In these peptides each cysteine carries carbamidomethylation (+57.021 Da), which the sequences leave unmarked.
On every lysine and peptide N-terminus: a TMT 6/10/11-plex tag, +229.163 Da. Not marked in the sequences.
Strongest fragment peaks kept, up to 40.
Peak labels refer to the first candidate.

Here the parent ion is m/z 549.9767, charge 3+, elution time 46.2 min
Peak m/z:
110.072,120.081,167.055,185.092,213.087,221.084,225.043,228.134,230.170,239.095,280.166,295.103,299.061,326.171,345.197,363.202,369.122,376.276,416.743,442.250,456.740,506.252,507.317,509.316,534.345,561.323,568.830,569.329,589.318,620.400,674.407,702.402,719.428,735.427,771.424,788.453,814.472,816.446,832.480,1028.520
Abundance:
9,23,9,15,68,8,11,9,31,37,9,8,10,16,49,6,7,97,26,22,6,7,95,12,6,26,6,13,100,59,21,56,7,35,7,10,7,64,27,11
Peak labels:
immonium F: 120.08
PD-CO internal: 185.09
PD internal: 213.09
LN internal: 228.13
whole tag: 230.17
PDL internal: 326.17
b(1): 345.20
y(1): 376.28
y(5)++: 416.74
b(2): 442.25
y(2): 507.32
a(3): 561.32
b(3): 589.32
y(3): 620.40
a(4): 674.41
b(4): 702.40
y(4): 735.43
a(5): 788.45
y(5)-H2O: 814.47
b(5): 816.45
y(5): 832.48
b(7): 1028.52
Assignment: DPFLNPDLMK
Conf.: firm, 99%
PTMs: only the fixed ones; Elemental formula: C70[13C]8H124N14[15N]2O20S; Calculated mass: 1646.9108 Da; Precursor mass error: -1.5 ppm; Share of listed intensity explained: 83%; Bonds covered: 9 of 9; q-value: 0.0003; Protein: Guanine nucleotide-binding protein G(I)/G(S)/G(O) subunit gamma-13 (Gng13, Q9JMF3); Location: 45-54; Observed mass: 1646.908 Da; Residues the ladder does not order: none

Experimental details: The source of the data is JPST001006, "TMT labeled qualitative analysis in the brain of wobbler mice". The sample material stems from Mus musculus. Recorded for this sample: material: brain; tmt mix: wobbler and wild type; fraction: 12. Protein cleavage by trypsin. The spectra were recorded on Q Exactive.